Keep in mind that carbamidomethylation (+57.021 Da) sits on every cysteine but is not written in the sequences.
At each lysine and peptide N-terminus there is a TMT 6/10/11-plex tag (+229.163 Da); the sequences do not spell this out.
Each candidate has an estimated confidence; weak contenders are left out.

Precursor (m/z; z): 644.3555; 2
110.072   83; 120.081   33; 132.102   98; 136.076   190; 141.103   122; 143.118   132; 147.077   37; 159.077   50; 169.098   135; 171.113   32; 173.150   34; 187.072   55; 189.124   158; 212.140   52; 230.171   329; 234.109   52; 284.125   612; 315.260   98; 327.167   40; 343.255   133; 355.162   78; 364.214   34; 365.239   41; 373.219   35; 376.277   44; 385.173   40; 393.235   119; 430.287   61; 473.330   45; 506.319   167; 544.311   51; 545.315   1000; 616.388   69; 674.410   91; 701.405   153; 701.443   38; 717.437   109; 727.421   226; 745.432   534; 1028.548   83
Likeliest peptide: ISDTVS[Phospho]K
How sure: likely
Other contenders: ISDT[Phospho]VSK [unlikely]
The site of the modification is ambiguous.
Identified fragments (top candidate):
110.072   83 ?; 120.081   33 ?; 132.102   98 ?; 136.076   190 ?; 141.103   122 ?; 143.118   132 ?; 147.077   37 ?; 159.077   50 ?; 169.098   135 ?; 171.113   32 ?; 173.150   34 ?; 187.072   55 ?; 189.124   158 ?; 212.140   52 ?; 230.171   329 intact tag; 234.109   52 ?; 284.125   612 ?; 315.260   98 a1; 327.167   40 ?; 343.255   133 b1; 355.162   78 ?; 364.214   34 ?; 365.239   41 ?; 373.219   35 ?; 376.277   44 y1; 385.173   40 ?; 393.235   119 ?; 430.287   61 b2; 473.330   45 ?; 506.319   167 ?; 544.311   51 ?; 545.315   1000 b3; 616.388   69 ?; 674.410   91 ?; 701.405   153 ?; 701.443   38 ?; 717.437   109 a5; 727.421   226 b5-H2O; 745.432   534 b5; 1028.548   83 ?

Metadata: Sample source (organism): Mus musculus. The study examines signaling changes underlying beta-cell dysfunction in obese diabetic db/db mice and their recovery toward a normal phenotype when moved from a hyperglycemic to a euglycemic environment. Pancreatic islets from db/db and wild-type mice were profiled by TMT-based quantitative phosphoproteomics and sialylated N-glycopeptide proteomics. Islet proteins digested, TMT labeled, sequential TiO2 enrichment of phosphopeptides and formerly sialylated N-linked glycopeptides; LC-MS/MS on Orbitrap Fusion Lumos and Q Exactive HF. Sample conditions: strain: C57BL/6J; material: pancreatic islets.